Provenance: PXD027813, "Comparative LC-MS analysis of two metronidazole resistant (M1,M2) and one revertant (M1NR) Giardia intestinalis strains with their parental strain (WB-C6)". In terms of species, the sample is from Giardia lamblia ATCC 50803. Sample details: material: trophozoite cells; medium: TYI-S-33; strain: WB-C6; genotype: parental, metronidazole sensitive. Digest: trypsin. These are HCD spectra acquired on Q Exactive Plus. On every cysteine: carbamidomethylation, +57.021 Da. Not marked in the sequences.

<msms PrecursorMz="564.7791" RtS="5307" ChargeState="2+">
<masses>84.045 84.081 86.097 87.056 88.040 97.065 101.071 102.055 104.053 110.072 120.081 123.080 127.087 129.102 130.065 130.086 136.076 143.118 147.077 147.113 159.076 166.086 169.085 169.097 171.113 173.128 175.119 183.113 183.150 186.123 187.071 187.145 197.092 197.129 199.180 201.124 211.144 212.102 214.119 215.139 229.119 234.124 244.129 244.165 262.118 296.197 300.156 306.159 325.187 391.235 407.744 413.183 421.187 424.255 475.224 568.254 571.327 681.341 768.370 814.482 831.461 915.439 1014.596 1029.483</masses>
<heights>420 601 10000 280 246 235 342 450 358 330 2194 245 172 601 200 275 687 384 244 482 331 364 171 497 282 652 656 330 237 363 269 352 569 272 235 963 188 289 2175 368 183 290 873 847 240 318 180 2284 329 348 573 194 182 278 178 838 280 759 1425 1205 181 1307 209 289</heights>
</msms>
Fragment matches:
imm L/I	86.10
imm N	87.06
imm D	88.04
imm M	104.05
imm F	120.08
int SI-CO	173.13
y(1)	175.12
int SI-H2O	183.11
a(2)	186.12
b(2)-NH3	197.09
int SI	201.12
b(2)	214.12
int NF-CO	234.12
int NF	262.12
y(2)	306.16
y(3)	421.19
y(4)	568.25
y(5)	681.34
y(6)	768.37
y(7)	915.44
y(8)	1029.48
Likeliest peptide: VNFSIFDMR
Assignment confidence: 0.99
Chemical formula: C51H77N13O14S | Monoisotopic mass: 1127.5434 Da | Intensity explained: 63% | Cleavages seen: 8 of 8 | From protein: Uncharacterized protein (GL50803_009183, A8BEW2) | Position in protein: 290-298 | Protein's organism: Giardia intestinalis | Observed mass: 1127.544 Da